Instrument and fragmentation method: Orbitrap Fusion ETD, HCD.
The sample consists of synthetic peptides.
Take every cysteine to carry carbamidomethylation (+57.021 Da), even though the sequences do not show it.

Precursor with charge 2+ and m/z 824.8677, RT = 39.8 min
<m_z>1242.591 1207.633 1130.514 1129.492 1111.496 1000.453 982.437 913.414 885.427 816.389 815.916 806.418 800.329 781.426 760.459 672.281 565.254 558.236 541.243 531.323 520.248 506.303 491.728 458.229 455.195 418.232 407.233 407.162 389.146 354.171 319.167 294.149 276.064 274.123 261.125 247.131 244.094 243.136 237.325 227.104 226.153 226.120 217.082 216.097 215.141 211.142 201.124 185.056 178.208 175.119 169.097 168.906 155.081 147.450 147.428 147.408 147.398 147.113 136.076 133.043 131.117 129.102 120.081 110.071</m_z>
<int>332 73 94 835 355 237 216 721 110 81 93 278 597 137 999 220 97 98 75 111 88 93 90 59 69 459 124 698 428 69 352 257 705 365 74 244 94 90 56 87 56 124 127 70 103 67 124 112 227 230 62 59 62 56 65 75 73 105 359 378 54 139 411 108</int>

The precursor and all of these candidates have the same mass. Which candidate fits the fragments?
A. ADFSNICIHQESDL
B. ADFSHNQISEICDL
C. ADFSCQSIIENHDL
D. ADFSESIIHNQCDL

B
Count of matched b and y ions: 1 for A, 11 for B, 1 for C and 4 for D.

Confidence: 0.99
What each peak is: 247.131 y2+ | 407.162 y3+ | 520.248 y4+ | 558.236 b5+ | 672.281 b6+ | 800.329 b7+ | 913.414 b8+ | 1000.453 b9+ | 1129.492 b10+ | 565.254 b10++ | 1242.591 b11+ | 389.146 y3-H2O+ | 982.437 b9-H2O+ | 491.728 b9-H2O++ | 1111.496 b10-H2O+ | 885.427 a8+ | 201.124 internal-IS | 215.141 internal-EI-CO | 217.082 internal-SE | 243.136 internal-EI | 274.123 internal-IC | 276.064 internal-CD | 458.229 internal-QISE | 110.071 immonium H | 120.081 immonium F | 133.043 immonium C(cam) | 1130.514 b10+ iso1